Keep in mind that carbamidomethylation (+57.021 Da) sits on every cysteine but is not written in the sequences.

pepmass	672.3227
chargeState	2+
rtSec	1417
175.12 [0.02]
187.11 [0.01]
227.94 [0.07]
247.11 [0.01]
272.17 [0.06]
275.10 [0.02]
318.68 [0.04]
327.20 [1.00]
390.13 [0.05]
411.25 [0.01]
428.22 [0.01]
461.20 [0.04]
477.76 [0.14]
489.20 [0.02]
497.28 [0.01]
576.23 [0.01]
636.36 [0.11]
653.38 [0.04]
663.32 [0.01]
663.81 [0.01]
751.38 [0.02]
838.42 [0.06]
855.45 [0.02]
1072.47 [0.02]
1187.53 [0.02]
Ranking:
  [-17.0265]-QYDVSDPQRPR (confidence 99%)
Mods: cyclisation to pyroglutamate on the N-terminus | Calculated mass: 1342.6266 Da | Bond coverage: 7 of 10 | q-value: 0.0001 | Residues the ladder does not order: Q1-Y2, P7-R9
Fragment matches: [(327.20, "y5^2+"), (477.76, "y8^2+"), (636.36, "y5-NH3"), (272.17, "y2"), (838.42, "y7-NH3"), (390.13, "b3"), (653.38, "y5"), (318.68, "y5-NH3^2+"), (461.20, "a4"), (751.38, "y6-NH3"), (275.10, "b2"), (855.45, "y7"), (1072.47, "b9"), (489.20, "b4"), (175.12, "y1"), (247.11, "a2"), (663.81, "prec-NH3^2+"), (411.25, "y3-NH3"), (428.22, "y7^2+"), (663.32, "prec-H2O^2+"), (187.11, "int(VS)"), (576.23, "b5")]

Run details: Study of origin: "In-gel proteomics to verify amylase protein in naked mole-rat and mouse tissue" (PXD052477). Species in the dataset: Mus musculus and Heterocephalus glaber. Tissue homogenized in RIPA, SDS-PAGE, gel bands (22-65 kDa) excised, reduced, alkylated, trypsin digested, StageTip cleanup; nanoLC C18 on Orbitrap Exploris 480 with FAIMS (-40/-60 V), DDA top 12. The sample: extract: in-gel tryptic digest. Peptides were produced with trypsin as the protease. Fragmentation: HCD; instrument: Orbitrap Exploris 480.